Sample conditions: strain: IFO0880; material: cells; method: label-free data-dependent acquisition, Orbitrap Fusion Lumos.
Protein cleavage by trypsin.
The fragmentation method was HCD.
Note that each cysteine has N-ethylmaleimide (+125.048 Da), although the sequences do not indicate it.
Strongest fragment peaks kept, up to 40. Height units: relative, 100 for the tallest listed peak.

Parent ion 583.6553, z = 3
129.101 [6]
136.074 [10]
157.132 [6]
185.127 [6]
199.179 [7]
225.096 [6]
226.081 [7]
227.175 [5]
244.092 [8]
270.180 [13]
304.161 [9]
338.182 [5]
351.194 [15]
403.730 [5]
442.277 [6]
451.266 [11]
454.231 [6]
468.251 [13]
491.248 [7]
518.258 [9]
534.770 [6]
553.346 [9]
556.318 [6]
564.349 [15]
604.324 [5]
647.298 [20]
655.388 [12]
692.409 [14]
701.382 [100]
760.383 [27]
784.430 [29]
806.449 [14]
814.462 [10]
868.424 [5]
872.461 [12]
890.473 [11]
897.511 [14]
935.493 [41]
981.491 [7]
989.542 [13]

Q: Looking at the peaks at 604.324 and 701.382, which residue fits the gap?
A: Delta = 97.058; match: proline (P) (residue mass 97.053).

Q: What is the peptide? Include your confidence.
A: SHLLLQNEIPLNETK
Match probability: 99%

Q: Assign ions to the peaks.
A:
m/z 701.382: y6
m/z 935.493: b8
m/z 564.349: b5
m/z 351.194: y6++
m/z 692.409: b6
m/z 806.449: b7
m/z 468.251: b8++
m/z 451.266: b4
m/z 814.462: y7
m/z 244.092: NE internal
m/z 491.248: y4
m/z 226.081: NE-H2O internal
m/z 199.179: LL-CO internal
m/z 454.231: NEIP internal
m/z 129.101: y1-H2O
m/z 225.096: b2
m/z 403.730: b7++
m/z 604.324: y5
m/z 338.182: b3
m/z 227.175: LL internal

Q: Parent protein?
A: Ribokinase (FGENESH: predicted gene_14.103, A0A0K3CPR9, Rhodotorula toruloides), residues 136 to 150; number of other genes with the same peptide: 1.